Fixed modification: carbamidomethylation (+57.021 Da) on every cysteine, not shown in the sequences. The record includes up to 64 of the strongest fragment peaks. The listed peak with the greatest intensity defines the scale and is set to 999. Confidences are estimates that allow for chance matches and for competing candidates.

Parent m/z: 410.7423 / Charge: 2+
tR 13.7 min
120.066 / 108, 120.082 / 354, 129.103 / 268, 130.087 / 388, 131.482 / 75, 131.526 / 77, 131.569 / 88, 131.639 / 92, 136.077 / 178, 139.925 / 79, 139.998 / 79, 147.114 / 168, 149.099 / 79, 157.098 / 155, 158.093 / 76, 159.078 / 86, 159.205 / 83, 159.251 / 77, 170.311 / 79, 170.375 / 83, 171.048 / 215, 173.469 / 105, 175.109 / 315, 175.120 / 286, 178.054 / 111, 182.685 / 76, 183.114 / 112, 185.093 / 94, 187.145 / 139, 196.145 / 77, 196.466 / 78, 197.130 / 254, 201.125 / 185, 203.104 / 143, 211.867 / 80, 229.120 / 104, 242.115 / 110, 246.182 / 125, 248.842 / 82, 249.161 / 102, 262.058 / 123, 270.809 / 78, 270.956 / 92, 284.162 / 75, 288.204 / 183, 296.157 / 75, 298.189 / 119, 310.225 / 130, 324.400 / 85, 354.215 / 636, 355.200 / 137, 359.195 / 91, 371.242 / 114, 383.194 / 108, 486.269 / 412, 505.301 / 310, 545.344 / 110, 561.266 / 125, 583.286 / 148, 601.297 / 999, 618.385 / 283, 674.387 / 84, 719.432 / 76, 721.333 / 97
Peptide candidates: {"TTISTAVK": "98%"}
Modified residues: none
Molecular formula: C35H65N9O13
Mass error: -0.2 ppm
Explained intensity: 24%
Cleavages seen: 5 of 7
From protein: Exported protein (KsCSTR_38500, A0A6G7GVD4)
Residues: 662-669
Stretches of unproven order: S4-A6
Marked peaks:
  129.10 y1-H2O
  130.09 y1-NH3
  147.11 y1
  175.11 a2
  185.09 b2-H2O
  201.13 y4-NH3++
  203.10 b2
  246.18 y2
  359.20 STAV internal
  505.30 y5
  618.39 y6
  719.43 y7

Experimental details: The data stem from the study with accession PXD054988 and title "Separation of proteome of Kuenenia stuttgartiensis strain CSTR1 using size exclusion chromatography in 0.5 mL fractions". organism=Candidatus Kuenenia stuttgartensis. French press lysis, SEC (Superdex 200, 100 mM ammonium bicarbonate), GAPDH internal standard, DTT/IAA, trypsin digestion, C18 desalting, nano-LC-MS/MS on Orbitrap Fusion, 60 min gradient. Recorded for this sample: run type: fraction series; strain: CSTR1; material: cell extract; extract: size exclusion fraction F17 (0.5 mL); fraction: F17. Digest: trypsin. Spectra were recorded on Orbitrap Fusion using HCD fragmentation.